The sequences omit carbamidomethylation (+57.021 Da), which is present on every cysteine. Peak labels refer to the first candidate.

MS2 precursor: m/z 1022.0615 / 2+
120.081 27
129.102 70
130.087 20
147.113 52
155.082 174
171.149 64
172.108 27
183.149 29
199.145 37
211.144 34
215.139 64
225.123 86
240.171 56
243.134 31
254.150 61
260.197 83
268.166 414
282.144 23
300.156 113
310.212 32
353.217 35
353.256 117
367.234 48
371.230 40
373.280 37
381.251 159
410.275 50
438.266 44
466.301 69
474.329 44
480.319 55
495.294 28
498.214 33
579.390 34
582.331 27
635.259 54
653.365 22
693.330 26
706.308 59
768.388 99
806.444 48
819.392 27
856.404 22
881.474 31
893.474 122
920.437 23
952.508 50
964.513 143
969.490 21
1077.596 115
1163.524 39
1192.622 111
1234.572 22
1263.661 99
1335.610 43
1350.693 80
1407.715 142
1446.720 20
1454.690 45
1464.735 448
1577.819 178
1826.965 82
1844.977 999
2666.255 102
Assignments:
- y1, 147.113
- y2, 260.197
- y3, 373.280
- y4, 474.329
- y7, 806.444
- y8, 893.474
- y9, 964.513
- y10, 1077.596
- y11, 1192.622
- y12, 1263.661
- y13, 1350.693
- y14, 1407.715
- y15, 1464.735
- y16, 1577.819
- y19, 1844.977
- b2, 199.145
- b4, 353.217
- b5, 466.301
- b6, 579.390
- y1-18, 129.102
- y1-17, 130.087
- y15-18, 1446.720
- y19-18, 1826.965
- a2, 171.149
- internal PG, 155.082
- internal TL, 215.139
- internal VPG, 254.150
- internal PGL, 268.166
- internal ADL, 300.156
- internal VPGL, 367.234
- internal PGLL, 381.251
- internal PGLLGG, 495.294
Candidate peptides:
1. VVPGLLGGSADLASSNMTLLK, probability 99%
Theoretical neutral mass: 2042.1082 Da; Backbone bonds with an ion: 16 of 20; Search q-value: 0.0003; Protein: transketolase (LOC100837200, I1H1V5); Protein positions: 448-468; Organism: Brachypodium distachyon

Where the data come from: Species sampled: Brachypodium distachyon. Proteins were proteolysed with trypsin. The instrument used was Q Exactive HF. The software merged each recognised isotope cluster into one peak at charge 1.